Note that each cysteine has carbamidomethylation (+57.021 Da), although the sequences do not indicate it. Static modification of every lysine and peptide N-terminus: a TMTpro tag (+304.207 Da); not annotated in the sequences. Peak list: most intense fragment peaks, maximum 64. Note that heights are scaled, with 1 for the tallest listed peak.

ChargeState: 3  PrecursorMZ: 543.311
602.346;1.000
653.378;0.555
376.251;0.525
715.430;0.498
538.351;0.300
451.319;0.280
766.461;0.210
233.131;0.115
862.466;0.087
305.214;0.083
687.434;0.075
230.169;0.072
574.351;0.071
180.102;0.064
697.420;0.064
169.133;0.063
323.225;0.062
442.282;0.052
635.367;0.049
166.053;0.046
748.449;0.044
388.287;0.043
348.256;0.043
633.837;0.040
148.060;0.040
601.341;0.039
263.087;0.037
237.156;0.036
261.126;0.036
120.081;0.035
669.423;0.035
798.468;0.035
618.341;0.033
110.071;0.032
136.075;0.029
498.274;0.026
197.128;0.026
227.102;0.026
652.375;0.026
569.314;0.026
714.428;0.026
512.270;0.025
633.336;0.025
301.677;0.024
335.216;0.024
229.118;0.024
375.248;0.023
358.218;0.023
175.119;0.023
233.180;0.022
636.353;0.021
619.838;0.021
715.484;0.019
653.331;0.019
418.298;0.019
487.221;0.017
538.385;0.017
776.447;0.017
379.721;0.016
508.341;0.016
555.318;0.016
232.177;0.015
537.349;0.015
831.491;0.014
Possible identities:
* APEIM(ox)LN(deam)SK (prob. 99%)
PTMs: oxidation on M5 and deamidation on N7
Elemental formula: C59[13C]14H124N12[15N]4O22S
Matched intensity: 77%
Bond coverage: 7 of 8
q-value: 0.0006
Neutral mass: 1626.911 Da
Order not shown by the fragments: P2-E3
Peaks accounted for:
602.346;1.000 b3+
653.378;0.555 y3+
376.251;0.525 b1+
715.430;0.498 b4+
538.351;0.300 y2+
451.319;0.280 y1+
766.461;0.210 y4+
233.131;0.115 internal-IM(ox)-CO
862.466;0.087 b5+
305.214;0.083 cleaved tag
687.434;0.075 a4+
230.169;0.072 unassigned
574.351;0.071 a3+
180.102;0.064 unassigned
697.420;0.064 b4-H2O+
169.133;0.063 unassigned
323.225;0.062 unassigned
442.282;0.052 unassigned
635.367;0.049 y3-H2O+
166.053;0.046 unassigned
748.449;0.044 y4-H2O+
388.287;0.043 unassigned
348.256;0.043 a1+
633.837;0.040 unassigned
148.060;0.040 unassigned
601.341;0.039 unassigned
263.087;0.037 unassigned
237.156;0.036 unassigned
261.126;0.036 internal-IM(ox)
120.081;0.035 unassigned
669.423;0.035 unassigned
798.468;0.035 b5-CH4SO+
618.341;0.033 unassigned
110.071;0.032 unassigned
136.075;0.029 unassigned
498.274;0.026 unassigned
197.128;0.026 unassigned
227.102;0.026 internal-PE
652.375;0.026 unassigned
569.314;0.026 y7-H2O++
714.428;0.026 unassigned
512.270;0.025 unassigned
633.336;0.025 unassigned
301.677;0.024 unassigned
335.216;0.024 unassigned
229.118;0.024 internal-LN(deam)
375.248;0.023 unassigned
358.218;0.023 unassigned
175.119;0.023 unassigned
233.180;0.022 unassigned
636.353;0.021 y3-NH3+
619.838;0.021 unassigned
715.484;0.019 unassigned
653.331;0.019 unassigned
418.298;0.019 unassigned
487.221;0.017 internal-PEIM(ox)
538.385;0.017 unassigned
776.447;0.017 unassigned
379.721;0.016 unassigned
508.341;0.016 unassigned
555.318;0.016 unassigned
232.177;0.015 unassigned
537.349;0.015 unassigned
831.491;0.014 unassigned

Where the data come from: Source organism: Homo sapiens. Digest: trypsin. Fragmentation was carried out by HCD, with Orbitrap Exploris 480 as the instrument.